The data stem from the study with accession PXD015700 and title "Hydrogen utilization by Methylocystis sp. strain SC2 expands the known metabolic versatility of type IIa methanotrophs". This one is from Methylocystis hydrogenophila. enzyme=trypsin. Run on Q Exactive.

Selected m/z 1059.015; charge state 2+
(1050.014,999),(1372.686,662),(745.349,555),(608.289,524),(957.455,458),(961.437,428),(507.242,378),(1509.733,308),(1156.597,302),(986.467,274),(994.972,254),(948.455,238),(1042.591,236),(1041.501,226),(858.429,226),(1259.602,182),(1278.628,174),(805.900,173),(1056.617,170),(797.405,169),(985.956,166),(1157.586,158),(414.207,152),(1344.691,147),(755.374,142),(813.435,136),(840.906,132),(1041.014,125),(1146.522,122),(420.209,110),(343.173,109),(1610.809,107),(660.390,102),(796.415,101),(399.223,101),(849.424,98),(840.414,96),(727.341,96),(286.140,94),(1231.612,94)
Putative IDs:
* RGEAPFSTDANLLHTSSEGK (prob. 95%)
Elemental formula: C89H141N27O33 | Theoretical neutral mass: 2116.0185 Da | Share of listed intensity explained: 69% | Cleavages seen: 11 of 19 | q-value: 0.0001 | Order not fixed by the main ion series: R1-E3, P5-D9, A10-N11, S17-E18
Marked peaks: 343.17 b3+; 414.21 b4+; 420.21 y4+; 507.24 y5+; 608.29 y6+; 727.34 b7-H2O+; 755.37 b14++; 805.90 b15++; 840.41 y8-H2O+; 840.91 b16-NH3++; 849.42 b16++; 858.43 y8+; 948.46 b18-H2O++; 957.46 b18++; 961.44 b9+; 985.96 b19++; 1050.01 p-H2O++; 1146.52 b11+; 1156.60 y11+; 1231.61 a12+; 1259.60 b12+; 1344.69 a13+; 1372.69 b13+; 1509.73 b14+; 1610.81 b15+